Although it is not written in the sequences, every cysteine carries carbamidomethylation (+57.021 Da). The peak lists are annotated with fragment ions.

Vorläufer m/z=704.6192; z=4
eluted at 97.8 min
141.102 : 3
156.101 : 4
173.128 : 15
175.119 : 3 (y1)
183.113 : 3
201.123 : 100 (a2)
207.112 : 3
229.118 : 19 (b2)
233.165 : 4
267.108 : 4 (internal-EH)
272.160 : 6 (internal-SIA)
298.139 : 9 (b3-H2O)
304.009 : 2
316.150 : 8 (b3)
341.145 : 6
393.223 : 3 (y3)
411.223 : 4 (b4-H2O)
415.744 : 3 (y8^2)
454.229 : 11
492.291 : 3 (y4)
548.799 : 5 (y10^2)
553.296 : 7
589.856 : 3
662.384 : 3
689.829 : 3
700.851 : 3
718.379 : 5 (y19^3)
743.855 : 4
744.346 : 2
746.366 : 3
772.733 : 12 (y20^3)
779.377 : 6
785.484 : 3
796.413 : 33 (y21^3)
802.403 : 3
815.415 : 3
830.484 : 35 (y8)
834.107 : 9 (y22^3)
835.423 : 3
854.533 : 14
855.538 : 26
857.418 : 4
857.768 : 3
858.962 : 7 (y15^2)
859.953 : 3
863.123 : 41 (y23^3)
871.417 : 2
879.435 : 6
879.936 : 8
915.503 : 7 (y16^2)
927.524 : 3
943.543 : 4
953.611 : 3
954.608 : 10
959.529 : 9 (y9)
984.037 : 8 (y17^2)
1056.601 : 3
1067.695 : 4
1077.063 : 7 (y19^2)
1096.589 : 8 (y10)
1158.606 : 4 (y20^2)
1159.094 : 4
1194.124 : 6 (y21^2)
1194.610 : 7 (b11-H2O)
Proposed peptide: DISIAYGEHLLQEHLHEPAGLVFAR [very high, 99%]
Chemical formula: C128H195N35O37
Calculated mass: 2814.4453 Da
Mass error: +0.8 ppm
Backbone bonds with an ion: 14 of 24
Protein match: Elongator complex protein 1 (ELP1, E1BBQ3)
Protein positions: 987-1011
Neutral mass: 2814.448 Da
Stretches of unproven order: D1-I2, G7-E8, L11-L15, P18-L21, F23-A24
Another precursor seems to contribute: DPQLVPILIEAAK, 2+, precursor 703.92. Ions: b3 (341.145); b4 (454.229); b5 (553.296); y8 (854.533)

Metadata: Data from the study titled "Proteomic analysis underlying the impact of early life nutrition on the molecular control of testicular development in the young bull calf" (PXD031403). The sample comes from Bos taurus. Peptides were generated by digestion with trypsin. Setup: Q Exactive, HCD.